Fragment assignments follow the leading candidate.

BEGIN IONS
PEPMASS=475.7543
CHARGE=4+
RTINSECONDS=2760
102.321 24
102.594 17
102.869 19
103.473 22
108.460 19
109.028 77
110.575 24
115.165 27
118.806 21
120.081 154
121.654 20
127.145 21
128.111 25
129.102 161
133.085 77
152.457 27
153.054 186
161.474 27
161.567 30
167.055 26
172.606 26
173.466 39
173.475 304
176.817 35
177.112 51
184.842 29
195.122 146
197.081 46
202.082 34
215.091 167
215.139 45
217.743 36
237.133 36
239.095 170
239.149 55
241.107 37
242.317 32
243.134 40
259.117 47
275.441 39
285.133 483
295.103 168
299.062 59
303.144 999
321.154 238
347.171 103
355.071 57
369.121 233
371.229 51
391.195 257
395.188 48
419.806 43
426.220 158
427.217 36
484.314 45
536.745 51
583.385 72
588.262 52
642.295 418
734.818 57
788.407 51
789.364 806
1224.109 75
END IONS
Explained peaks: 426.220 y3 +HRN, 642.295 y5 +SE, 789.364 y6 +F, 395.188 y6++, 243.134 b2 +LE, 371.229 b3 +K, 484.314 b4 +I, 583.385 b5 +V, 536.745 y9-NH3++, 177.112 b3-H2O++, 215.139 a2, 120.081 Imm-F
Sequence: LEKIVLDNSVFSEHRN
Certainty: 0.90
Error: +1.6 ppm | Intensity explained: 28% | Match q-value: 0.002 | Order taken from the database: L1-E2, L6-V10, S12-E13, H14-N16

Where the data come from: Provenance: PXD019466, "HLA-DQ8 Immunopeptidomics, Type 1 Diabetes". Source species: Homo sapiens. Peptides presented by HLA-DQ8 were immunopurified from one EBV-transformed B lymphoblastoid cell line to identify linear, spliced and modified peptides. The design is a single sample split into HPLC fractions, with no comparison between conditions. Recorded for this sample: material: B lymphoblastoid cells (EBV-transformed), HLA-DQ8 immunopurified peptides; extract: anti-HLA-DQ immunoaffinity, acid elution. No protease step here; the peptides were measured undigested. The data come from Orbitrap Fusion.